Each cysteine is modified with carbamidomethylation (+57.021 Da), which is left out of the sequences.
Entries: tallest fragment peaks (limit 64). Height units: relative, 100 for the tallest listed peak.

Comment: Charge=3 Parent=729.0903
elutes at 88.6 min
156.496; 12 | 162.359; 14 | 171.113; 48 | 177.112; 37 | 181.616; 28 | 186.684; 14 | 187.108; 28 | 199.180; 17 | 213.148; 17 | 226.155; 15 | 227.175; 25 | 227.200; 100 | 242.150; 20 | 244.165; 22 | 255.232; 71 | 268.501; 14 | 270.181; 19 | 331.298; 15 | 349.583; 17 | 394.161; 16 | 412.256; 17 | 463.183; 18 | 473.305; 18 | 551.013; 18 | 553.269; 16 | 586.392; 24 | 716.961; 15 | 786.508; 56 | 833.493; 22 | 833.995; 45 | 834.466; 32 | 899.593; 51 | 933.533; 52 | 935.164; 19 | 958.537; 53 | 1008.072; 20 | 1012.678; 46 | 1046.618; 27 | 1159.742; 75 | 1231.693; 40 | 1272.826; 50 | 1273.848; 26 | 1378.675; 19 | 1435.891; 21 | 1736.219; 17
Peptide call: GIVSYTEYLFLLSILTKPK
Confidence: 99%
Modified residues: none
Molecular formula: C106H169N21O28
Calculated mass: 2184.2446 Da
Matched intensity: 42%
Backbone bonds with an ion: 12 of 18
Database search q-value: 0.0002
Observed mass: 2184.249 Da
Order not shown by the fragments: G1-I2, S4-Y5, T6-E7, S13-I14, T16-K17, P18-K19
Fragment annotation:
  171.113 b2
  226.155 y2-H2O
  244.165 y2
  270.181 b3
  394.161 int. YTE
  473.305 y4
  553.269 int. EYLF
  586.392 y5
  786.508 y7
  833.493 y14 2+
  899.593 y8
  958.537 y16 2+
  1008.072 y17 2+
  1012.678 y9
  1159.742 y10
  1272.826 y11
  1435.891 y12

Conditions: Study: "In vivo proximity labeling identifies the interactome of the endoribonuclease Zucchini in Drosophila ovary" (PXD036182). Sample species: Drosophila melanogaster. TurboID proximity labeling in Drosophila ovaries was used to map the proximal proteome of the piRNA biogenesis endoribonuclease Zucchini (Zuc). Biotinylated peptides from ovaries expressing Zuc-TurboID were compared with a control TurboID construct, here a nuclear export signal (NES) TurboID. Protease used: trypsin. Tandem mass spectra were obtained on Orbitrap Eclipse by means of HCD fragmentation.